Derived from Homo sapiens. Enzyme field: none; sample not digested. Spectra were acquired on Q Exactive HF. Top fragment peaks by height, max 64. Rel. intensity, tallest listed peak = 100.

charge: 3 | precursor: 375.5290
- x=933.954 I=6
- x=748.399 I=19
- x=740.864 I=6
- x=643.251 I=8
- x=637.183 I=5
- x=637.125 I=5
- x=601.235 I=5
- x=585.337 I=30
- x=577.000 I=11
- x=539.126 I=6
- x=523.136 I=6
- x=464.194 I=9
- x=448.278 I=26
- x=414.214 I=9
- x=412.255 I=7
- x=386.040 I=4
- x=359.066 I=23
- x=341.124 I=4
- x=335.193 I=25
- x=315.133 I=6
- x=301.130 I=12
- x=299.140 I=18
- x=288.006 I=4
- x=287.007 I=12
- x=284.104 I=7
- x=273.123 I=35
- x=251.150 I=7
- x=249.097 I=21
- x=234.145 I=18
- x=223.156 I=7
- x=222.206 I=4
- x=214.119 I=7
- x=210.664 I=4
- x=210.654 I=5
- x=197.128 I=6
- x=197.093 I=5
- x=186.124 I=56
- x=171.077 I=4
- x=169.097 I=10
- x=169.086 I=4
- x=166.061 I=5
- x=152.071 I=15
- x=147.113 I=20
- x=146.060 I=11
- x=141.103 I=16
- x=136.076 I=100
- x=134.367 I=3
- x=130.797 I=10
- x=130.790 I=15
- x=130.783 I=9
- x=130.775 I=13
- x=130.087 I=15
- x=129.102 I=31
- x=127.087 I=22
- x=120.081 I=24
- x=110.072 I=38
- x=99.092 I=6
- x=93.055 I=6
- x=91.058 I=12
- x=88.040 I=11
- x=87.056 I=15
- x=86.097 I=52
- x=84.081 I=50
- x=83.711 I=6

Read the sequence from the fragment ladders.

The neutral mass of the precursor (m/z 375.5290, 3+) is 1123.565 Da.

y series (read from the C-terminus; start 19.018, water plus a proton):
y1 147.113: +128.095 = K
y2 234.145: +87.032 = S
y3 335.193: +101.048 = T
y4 448.278: +113.085 = L/I
y5 585.337: +137.059 = H
y6 748.399: +163.062 = Y
Mass difference, last y ion to MH+: 376.17 = an unread stretch

Sequence with mass gaps: <gap 376.17>YHLTSK. Mass does not tell L from I, so L stands for either.

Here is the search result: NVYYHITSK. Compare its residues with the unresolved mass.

NVY weighs 376.175, for the gap of 376.17.
Its calculated mass is 1123.566 Da, and the precursor gives 1123.565.

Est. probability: 0.99
Explained peaks: 84.081: Imm-K-NH3; 86.097: Imm-L/I; 87.056: a1; 110.072: Imm-H; 129.102: y1-H2O; 130.087: y1-NH3; 136.076: Imm-Y; 147.113: y1; 186.124: a2; 197.093: b2-NH3; 214.119: b2; 223.156: int(HI-CO); 234.145: y2; 251.150: int(HI); 301.130: int(YH); 335.193: y3; 414.214: int(YHI); 448.278: y4; 464.194: int(YYH); 585.337: y5; 748.399: y6